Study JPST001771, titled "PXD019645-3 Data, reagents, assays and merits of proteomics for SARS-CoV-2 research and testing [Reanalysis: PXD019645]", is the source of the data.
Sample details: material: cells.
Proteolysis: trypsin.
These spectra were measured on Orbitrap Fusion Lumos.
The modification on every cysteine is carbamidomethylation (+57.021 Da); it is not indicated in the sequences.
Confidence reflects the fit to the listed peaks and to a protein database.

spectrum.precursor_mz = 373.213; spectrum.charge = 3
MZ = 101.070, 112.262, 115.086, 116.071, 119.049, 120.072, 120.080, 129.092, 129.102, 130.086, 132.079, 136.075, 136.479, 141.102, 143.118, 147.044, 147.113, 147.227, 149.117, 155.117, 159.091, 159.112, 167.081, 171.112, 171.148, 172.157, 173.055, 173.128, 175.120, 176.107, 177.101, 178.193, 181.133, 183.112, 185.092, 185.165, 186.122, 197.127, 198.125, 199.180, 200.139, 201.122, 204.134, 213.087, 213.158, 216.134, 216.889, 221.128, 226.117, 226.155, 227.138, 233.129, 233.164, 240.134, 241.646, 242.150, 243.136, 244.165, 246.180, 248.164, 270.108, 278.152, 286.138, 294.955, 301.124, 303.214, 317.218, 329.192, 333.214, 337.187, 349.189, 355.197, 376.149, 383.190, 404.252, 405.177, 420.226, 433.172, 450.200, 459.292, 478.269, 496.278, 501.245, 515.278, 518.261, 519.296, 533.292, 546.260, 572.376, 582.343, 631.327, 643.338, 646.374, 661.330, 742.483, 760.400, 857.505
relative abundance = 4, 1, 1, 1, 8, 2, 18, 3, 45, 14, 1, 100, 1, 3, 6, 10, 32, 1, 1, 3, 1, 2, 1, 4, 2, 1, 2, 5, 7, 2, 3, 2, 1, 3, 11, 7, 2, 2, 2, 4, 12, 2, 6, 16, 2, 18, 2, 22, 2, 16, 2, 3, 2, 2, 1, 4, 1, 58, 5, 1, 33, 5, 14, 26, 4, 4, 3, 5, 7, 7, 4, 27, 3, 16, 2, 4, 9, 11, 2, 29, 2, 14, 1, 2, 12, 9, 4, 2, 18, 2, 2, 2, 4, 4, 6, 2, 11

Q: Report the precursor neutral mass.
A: It comes to 1116.617 Da, via (m/z − 1.00728) × 3.

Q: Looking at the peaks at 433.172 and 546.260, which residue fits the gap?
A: Difference 113.088, in line with leucine or isoleucine (L/I) (residue mass 113.084).

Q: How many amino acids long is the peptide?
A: A total of 10 residues.

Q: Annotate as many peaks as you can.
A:
147.113	y1 +K
244.165	y2 +P
459.292	y4 +SK
572.376	y5 +I
742.483	y7 +GI
248.164	y7 3+
857.505	y8 +D
376.149	b3 +YPD
433.172	b4 +G
546.260	b5 +I
129.102	y1-H2O
130.086	y1-NH3
226.155	y2-H2O
227.138	y2-NH3
233.129	a2
405.177	a4
518.261	a5
270.108	internal PDG
286.138	internal DGI
383.190	internal PDGI
496.278	internal PDGII
136.075	Imm-Y

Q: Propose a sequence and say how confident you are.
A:
1. YPDGIISKPK, very strong